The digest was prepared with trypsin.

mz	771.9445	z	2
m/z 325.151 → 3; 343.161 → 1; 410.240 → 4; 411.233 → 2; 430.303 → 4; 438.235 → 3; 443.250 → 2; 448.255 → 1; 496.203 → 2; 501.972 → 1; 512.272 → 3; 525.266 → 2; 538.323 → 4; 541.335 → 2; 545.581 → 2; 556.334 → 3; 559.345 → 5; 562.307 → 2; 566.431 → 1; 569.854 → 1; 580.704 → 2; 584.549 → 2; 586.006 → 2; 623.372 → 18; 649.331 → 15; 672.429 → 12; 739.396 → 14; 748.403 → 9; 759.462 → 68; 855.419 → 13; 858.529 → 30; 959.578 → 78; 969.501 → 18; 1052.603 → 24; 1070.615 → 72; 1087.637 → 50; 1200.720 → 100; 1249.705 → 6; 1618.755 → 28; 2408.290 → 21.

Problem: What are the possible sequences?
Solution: ENVIQTVSLELLGK
Reliability: almost certain

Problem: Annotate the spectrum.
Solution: y4 at 430.30 | y5 at 559.35 | y6 at 672.43 | y7 at 759.46 | y8 at 858.53 | y9 at 959.58 | y10 at 1087.64 | y11 at 1200.72 | b3 at 343.16 | y5-H2O at 541.34 | y10-NH3 at 1070.62 | b3-H2O at 325.15 | b4-H2O at 438.24 | SLEL internal at 443.25